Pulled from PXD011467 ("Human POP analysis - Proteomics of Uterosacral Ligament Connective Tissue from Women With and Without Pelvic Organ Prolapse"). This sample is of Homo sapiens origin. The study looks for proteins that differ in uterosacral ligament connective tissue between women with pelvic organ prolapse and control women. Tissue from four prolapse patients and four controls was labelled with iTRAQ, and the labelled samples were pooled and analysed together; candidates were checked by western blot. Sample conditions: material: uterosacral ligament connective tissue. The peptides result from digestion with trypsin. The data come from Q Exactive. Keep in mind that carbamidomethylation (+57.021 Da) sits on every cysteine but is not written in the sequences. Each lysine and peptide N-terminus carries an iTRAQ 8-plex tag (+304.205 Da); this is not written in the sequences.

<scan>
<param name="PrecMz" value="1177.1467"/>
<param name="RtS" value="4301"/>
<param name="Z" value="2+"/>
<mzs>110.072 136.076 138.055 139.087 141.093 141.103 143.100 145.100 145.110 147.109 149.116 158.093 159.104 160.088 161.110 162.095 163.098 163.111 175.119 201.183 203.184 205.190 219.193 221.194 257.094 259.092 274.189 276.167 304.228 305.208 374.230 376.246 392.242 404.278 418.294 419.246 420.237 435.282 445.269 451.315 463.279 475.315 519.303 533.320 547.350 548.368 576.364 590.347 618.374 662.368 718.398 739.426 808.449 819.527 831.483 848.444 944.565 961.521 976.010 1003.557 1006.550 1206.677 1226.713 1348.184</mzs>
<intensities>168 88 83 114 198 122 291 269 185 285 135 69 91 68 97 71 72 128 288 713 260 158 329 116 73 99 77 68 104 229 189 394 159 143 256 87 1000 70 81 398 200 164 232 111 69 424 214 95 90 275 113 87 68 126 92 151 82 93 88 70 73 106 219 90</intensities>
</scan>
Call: N(+0.98)LEWIAGGTWTPSALK, probability 70%
Measured neutral mass: 2352.279 Da
Matched peaks:
305.208,intact tag
392.242,a1
420.237,b1
451.315,y1
533.320,b2
662.368,b3
819.527,y5
848.444,b4
961.521,b5